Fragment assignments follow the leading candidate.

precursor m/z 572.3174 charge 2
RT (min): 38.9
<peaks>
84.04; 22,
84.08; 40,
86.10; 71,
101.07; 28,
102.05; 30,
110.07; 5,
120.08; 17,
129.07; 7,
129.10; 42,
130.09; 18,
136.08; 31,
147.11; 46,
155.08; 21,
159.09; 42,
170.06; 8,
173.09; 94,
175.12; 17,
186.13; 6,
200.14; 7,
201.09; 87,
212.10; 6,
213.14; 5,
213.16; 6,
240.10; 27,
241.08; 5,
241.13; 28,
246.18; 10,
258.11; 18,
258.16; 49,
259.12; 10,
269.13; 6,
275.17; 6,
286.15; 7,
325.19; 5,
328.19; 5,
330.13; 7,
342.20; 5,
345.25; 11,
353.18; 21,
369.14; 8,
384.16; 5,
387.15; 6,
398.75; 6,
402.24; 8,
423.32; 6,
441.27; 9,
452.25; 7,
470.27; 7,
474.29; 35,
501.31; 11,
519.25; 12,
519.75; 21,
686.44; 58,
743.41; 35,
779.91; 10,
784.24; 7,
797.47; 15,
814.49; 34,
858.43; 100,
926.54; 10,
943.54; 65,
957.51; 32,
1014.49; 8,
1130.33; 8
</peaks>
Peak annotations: 84.04 imm(E-H2O); 84.08 imm(K-NH3); 86.10 imm(L/I); 101.07 imm(Q); 102.05 imm(E); 129.10 y1-H2O; 130.09 y1-NH3; 147.11 y1; 173.09 a2; 201.09 b2; 246.18 y2; 330.13 b3; 342.20 int. IVE; 345.25 y3; 369.14 int. EEQ-H2O; 387.15 int. EEQ; 398.75 y7-H2O^2; 441.27 int. IVEV; 474.29 y4; 686.44 y6; 797.47 y7-NH3; 943.54 y8
Proposed sequence: AEEQIVEVVK
Confidence in the match: very high, 99%
Next best: none
Mods: none; Formula: C50H86N12O18; Theoretical neutral mass: 1142.6183 Da; Bond coverage: 7 of 9; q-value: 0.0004; Measured neutral mass: 1142.620 Da

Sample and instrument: The sample under study is from Paramecium tetraurelia. The study asks how the Paramecium PiggyMac (Pgm) domesticated transposase and its PgmL partners are targeted during programmed DNA elimination. Proximity labelling proteomes of Pgm and PgmL4a revealed condensin I subunits, and immunoprecipitations of a developmental condensin tested its physical links to the cleavage machinery. Proteolysis was carried out with trypsin. Acquisition instrument: timsTOF Pro 2.